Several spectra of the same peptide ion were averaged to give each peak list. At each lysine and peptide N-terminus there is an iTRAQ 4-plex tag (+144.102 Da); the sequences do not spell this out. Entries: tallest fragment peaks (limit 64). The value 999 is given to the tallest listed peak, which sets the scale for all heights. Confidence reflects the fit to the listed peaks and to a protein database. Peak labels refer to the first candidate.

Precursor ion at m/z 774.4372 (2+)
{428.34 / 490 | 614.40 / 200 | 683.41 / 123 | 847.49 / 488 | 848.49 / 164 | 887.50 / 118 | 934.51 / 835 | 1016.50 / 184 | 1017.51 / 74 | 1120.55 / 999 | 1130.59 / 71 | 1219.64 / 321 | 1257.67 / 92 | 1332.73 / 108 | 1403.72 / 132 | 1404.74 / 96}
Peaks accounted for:
b3	428.34
b4	614.40
b5-H2O	683.41
y7	847.49
y7 isotope	848.49
b7	887.50
y8	934.51
b8	1016.50
b8 isotope	1017.51
y9	1120.55
y10	1219.64
b11	1257.67
y11	1332.73
Likeliest peptide: AIVWSGEELGAK
ID confidence: very strong
Molecular formula: C65[13C]6H114N16[15N]2O20
Theoretical neutral mass: 1546.8599 Da
Bond coverage: 8 of 11
From protein: Elongation factor G, chloroplastic (CPEFG, Q9SI75)
Taxon: Arabidopsis thaliana

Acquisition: Taxonomy: Arabidopsis thaliana. The fragments were produced by CID. Fragments were measured at unit resolution, so match them within 0.5 m/z.